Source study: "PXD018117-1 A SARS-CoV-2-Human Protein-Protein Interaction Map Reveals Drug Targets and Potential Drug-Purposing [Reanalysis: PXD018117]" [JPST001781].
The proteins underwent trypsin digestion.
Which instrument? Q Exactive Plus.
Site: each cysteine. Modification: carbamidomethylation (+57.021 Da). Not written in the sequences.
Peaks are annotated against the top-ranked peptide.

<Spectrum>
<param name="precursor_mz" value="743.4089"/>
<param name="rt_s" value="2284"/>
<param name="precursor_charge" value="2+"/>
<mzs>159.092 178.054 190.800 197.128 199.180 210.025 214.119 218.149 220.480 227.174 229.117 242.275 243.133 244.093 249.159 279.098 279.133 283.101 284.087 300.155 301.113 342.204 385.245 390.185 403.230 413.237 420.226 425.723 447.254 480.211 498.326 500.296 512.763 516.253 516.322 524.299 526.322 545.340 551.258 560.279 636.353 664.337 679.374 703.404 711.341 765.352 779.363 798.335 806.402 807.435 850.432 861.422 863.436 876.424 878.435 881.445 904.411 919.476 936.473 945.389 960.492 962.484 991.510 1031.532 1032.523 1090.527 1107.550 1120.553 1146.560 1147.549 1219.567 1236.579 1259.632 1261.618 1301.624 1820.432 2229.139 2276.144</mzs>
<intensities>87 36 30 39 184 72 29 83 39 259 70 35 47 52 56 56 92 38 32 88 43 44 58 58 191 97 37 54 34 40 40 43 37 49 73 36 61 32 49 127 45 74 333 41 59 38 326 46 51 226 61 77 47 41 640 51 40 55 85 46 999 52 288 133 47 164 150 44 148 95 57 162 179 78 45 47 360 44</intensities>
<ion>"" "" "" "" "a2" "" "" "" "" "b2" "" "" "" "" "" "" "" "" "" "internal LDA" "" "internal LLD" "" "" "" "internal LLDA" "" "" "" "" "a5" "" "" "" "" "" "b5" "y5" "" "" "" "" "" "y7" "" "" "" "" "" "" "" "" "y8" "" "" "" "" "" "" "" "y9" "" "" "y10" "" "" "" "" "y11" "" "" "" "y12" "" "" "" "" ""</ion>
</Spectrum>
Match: ILLDAPCSATGVIR [99%]
Modifications: only the fixed ones | Intensity explained: 29% | Backbone bonds with an ion: 7 of 13 | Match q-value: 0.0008 | Neutral mass: 1484.803 Da | Order not shown by the fragments: S8-A9, T10-R14